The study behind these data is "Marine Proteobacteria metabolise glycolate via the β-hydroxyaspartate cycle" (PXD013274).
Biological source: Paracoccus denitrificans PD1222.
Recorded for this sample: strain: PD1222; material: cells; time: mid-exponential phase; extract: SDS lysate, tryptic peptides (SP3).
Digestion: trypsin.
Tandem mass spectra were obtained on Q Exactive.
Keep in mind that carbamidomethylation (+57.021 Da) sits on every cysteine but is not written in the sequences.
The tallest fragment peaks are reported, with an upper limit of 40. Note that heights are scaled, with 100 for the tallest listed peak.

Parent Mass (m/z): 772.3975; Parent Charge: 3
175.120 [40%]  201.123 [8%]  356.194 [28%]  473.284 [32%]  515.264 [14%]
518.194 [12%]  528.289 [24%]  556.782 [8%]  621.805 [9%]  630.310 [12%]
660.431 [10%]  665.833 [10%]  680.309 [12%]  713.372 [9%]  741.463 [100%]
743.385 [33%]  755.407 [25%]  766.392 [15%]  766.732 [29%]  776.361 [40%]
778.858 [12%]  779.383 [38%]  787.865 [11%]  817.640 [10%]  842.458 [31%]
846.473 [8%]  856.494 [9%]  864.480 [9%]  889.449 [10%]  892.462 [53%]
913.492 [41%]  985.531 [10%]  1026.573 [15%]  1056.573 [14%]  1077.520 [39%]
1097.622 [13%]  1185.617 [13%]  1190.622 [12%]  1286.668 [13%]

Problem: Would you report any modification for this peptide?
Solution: No, nothing to report.

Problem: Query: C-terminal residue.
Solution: Residue: arginine (R).

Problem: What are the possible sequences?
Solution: {"ERQEHVLHTEAEDPTLAALR": "almost certain, 98%"}

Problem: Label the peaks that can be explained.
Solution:
ion	m/z
y1	175.12
b8²⁺	515.26
b9-H2O²⁺	556.78
b10-NH3²⁺	621.81
b10²⁺	630.31
b11²⁺	665.83
b5	680.31
y7	741.46
precursor-H2O³⁺	766.39
precursor-NH3³⁺	766.73
b13-H2O²⁺	778.86
b6	779.38
b13²⁺	787.87
y8	856.49
b7	892.46
y9	985.53
y10	1056.57
y11	1185.62
y12	1286.67

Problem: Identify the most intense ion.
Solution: The identity of the m/z 741.463 peak is y7: the last 7 residues (PTLAALR), charge 1+.

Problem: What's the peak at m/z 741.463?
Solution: m/z 741.463 = y7; the last 7 residues (PTLAALR), charge 1+.

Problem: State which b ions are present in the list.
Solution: b5, b6, b7, b8, b10, b11 and b13.